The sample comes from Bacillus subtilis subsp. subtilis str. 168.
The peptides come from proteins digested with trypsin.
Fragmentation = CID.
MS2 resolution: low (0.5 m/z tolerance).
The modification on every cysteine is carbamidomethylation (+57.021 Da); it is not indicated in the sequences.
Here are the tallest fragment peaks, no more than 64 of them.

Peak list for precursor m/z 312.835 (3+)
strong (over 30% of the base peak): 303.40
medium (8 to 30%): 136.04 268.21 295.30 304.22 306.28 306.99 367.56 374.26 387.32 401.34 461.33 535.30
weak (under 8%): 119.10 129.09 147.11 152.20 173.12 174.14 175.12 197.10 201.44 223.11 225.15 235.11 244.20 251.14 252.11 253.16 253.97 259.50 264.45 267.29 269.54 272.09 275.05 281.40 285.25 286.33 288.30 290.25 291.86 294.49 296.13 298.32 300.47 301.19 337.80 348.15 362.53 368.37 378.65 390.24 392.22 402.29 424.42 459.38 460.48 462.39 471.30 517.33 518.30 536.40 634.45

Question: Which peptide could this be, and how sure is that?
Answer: YKQDVQR
Estimated probability: 0.99

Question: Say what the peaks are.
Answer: 175.12 -> y1, 303.40 -> y2, 387.32 -> y6^2, 535.30 -> b4, 268.21 -> b4^2, 306.99 -> p-H2O^3, 136.04 -> immonium Y, 536.40 -> b4 isotope

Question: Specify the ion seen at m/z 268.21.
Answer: m/z 268.21, ion b4^2, the first 4 residues (YKQD), charge 2+.